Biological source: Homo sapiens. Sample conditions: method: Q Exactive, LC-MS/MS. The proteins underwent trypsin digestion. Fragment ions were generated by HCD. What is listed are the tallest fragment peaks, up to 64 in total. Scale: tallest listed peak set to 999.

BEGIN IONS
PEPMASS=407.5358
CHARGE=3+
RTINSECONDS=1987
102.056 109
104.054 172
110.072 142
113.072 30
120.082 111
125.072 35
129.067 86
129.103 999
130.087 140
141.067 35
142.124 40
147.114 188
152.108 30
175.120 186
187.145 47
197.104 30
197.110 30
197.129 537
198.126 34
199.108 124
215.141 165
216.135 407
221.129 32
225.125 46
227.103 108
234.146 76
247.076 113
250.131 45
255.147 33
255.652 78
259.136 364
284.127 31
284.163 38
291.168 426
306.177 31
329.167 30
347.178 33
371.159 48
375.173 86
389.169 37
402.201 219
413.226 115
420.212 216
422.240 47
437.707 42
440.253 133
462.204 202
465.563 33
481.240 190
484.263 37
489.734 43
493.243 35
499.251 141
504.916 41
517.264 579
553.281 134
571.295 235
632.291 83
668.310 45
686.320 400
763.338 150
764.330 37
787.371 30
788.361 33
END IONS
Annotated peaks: 147.11 y1, 234.15 y2, 291.17 y3, 420.21 y4, 517.26 y5, 259.14 y5 2+, 632.29 y6, 763.34 y7, 489.73 y9 2+, 129.10 y1-H2O, 130.09 y1-NH3, 216.14 y2-H2O, 402.20 y4-H2O, 499.25 y5-H2O, 250.13 y5-H2O 2+, 437.71 y8-NH3 2+, 225.13 b2-H2O, 440.25 b4-H2O, 571.30 b5-H2O, 686.32 b6-H2O, 102.06 a1, 215.14 a2, 199.11 PE-CO internal, 227.10 PE internal, 247.08 MD internal, 284.13 PEG internal, 329.17 SKM-H2O internal, 347.18 SKM internal, 371.16 PEGS internal, 375.17 KMD internal, 462.20 SKMD internal, 104.05 Imm-M
Putative IDs: {"ELSKMDPEGSK": 0.99}
Molecular formula: C50H85N13O20S
Calculated monoisotopic mass: 1219.5755 Da
Precursor error: +8.3 ppm
Bonds covered: 8 of 10
Species: Homo sapiens
Observed mass: 1219.586 Da
Order not fixed by the main ion series: E1-L2, S3-K4